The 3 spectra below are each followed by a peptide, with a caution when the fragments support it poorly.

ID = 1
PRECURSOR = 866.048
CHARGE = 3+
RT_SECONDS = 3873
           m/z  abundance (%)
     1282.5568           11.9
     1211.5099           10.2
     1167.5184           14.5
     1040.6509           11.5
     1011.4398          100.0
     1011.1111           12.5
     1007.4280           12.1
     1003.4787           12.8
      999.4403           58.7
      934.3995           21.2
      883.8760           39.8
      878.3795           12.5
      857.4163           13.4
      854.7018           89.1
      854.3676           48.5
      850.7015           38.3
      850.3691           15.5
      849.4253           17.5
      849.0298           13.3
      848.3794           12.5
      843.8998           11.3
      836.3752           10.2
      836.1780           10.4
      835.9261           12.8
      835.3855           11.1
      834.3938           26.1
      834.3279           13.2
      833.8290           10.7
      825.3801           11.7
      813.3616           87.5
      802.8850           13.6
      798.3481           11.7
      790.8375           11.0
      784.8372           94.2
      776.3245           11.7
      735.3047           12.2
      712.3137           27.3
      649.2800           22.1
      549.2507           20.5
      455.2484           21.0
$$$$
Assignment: no confident match
Neutral mass: 2595.122 Da

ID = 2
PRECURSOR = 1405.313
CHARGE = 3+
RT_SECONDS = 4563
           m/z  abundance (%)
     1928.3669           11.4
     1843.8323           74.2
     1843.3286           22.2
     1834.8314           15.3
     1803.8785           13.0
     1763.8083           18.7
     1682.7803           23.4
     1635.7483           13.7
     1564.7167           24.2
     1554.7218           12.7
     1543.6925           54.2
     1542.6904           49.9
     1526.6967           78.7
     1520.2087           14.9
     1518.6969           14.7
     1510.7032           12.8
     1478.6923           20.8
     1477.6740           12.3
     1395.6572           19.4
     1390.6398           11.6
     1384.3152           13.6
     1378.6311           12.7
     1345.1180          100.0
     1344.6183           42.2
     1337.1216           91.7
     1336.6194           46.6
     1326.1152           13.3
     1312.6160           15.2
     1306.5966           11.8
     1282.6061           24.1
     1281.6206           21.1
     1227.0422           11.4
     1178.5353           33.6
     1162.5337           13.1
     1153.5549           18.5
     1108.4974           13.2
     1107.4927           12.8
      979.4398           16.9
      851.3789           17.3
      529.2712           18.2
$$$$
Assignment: DRVSAPPGSSAQQNMPPQMM(ox)GGPIQASAEVAQQGTM(ox)WQGR
Estimated confidence: outside chance
Other contenders: DRVSAPPGSSAQQNMPPQM(ox)MGGPIQASAEVAQQGTM(ox)WQGR, outside chance; DRVSAPPGSSAQQNM(ox)PPQMMGGPIQASAEVAQQGTM(ox)WQGR, outside chance
Source protein: AT-rich interactive domain-containing protein 1A (Arid1a, A2BH40)
Protein positions: 1463-1502
Neutral mass: 4212.917 Da
Annotation under the best match:
1345.1180	y25^2+ iso1
1526.6967	b15
1843.8323	y35^2+ iso1
1344.6183	y25^2+
1178.5353	y10
1564.7167	y14
1843.3286	y35^2+
1281.6206	b13
1395.6572	b14
1763.8083	y16
1153.5549	b12
529.2712	b5
851.3789	y7
979.4398	y8
1834.8314	b36^2+
1312.6160	y25-CH4SO^2+
1518.6969	b30^2+
1635.7483	y15
1108.4974	y9 iso1
1107.4927	y9
1378.6311	b14-NH3
1477.6740	y13

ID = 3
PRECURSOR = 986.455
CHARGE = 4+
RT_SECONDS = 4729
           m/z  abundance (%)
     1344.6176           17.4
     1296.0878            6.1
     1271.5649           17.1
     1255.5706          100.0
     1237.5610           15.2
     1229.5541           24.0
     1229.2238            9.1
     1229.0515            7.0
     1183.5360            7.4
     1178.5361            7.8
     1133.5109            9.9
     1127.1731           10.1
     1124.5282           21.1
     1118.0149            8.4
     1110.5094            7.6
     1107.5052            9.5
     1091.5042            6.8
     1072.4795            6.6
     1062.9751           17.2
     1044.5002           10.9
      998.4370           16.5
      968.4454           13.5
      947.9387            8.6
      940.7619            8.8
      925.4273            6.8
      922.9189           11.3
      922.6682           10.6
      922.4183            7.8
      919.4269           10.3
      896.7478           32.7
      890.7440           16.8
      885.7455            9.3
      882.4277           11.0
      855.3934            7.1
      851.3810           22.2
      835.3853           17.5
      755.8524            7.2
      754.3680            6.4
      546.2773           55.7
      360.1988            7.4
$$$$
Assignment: VSAPPGSSAQQNMPPQMM(ox)GGPIQASAEVAQQGTM(ox)WQGR
Estimated confidence: favoured
Other contenders: VSAPPGSSAQQNMPPQM(ox)MGGPIQASAEVAQQGTM(ox)WQGR, outside chance
Source protein: AT-rich interactive domain-containing protein 1A (Arid1a, A2BH40)
Protein positions: 1465-1502
Neutral mass: 3941.791 Da
Annotation under the best match:
1255.5706	b13
546.2773	y4
851.3810	y7
1124.5282	b12
1344.6176	y25^2+
1237.5610	b13-H2O
882.4277	b10
1044.5002	y20^2+
1107.5052	y9
1118.0149	y21^2+
1178.5361	y10
1183.5360	y22^2+
360.1988	y3
754.3680	b9
1296.0878	y24^2+

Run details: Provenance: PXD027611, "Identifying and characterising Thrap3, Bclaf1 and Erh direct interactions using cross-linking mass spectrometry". The sample material stems from Mus musculus. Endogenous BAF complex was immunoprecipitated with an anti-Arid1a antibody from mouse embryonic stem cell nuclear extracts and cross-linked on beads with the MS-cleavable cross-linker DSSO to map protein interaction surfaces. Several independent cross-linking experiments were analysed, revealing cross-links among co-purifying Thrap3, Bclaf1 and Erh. Sample conditions: strain: mouse embryonic stem cells; material: nuclear extract; treatment: DSSO cross-linking; extract: anti-ARID1A immunoprecipitation, high-pH reversed-phase fractionated. Peptides were generated by digestion with trypsin. Instrument = Orbitrap Fusion Lumos; fragmentation = CID.